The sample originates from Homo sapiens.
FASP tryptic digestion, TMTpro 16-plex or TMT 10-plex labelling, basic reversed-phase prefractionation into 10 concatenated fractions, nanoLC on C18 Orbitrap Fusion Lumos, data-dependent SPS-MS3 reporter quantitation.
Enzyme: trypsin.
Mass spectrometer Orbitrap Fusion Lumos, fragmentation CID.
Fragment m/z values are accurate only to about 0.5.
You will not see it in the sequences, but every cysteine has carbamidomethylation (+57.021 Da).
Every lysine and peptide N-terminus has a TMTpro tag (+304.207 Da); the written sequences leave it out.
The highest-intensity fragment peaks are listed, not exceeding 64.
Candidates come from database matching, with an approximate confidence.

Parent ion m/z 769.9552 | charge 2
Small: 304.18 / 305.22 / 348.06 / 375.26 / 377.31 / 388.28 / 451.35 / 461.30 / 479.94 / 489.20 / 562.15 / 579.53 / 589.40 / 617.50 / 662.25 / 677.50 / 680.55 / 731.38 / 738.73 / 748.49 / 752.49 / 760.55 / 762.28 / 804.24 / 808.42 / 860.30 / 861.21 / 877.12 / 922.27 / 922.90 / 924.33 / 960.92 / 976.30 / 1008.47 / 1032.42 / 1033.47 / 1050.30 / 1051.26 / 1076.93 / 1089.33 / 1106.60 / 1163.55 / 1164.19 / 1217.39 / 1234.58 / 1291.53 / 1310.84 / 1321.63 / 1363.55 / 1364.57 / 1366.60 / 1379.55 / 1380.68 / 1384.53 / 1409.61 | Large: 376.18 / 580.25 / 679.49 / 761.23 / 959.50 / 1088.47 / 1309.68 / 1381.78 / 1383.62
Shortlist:
#1 AIQNEVEK (firm)
Modified residues: only the fixed ones
Formula: C55[13C]14H117N13[15N]4O21
Calculated mass: 1537.8961 Da
Backbone bonds with an ion: 7 of 7
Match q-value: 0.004
Protein: Alpha-actinin-2 (ACTN2, P35609)
Residues: 577-584
Organism: Homo sapiens
Precursor neutral mass: 1537.896 Da
Specificity: one end was not made by the enzyme
Residues the ladder does not order: none
Fragment matches: 761.23: prec-H2O++ | 679.49: y3 | 580.25: y2 | 959.50: b6 | 376.18: b1 | 1088.47: b7 | 617.50: b3 | 451.35: y1 | 489.20: b2 | 1163.55: y7 | 860.30: b5 | 1050.30: y6 | 1033.47: y6-NH3 | 731.38: b4 | 922.27: y5 | 1032.42: y6-H2O | 1051.26: y6 iso1 | 861.21: b5 iso1 | 348.06: a1 | 461.30: a2 | 589.40: a3 | 808.42: y4 | 1089.33: b7 iso1 | 562.15: y2-H2O | 680.55: y3 iso1 | 377.31: b1 iso1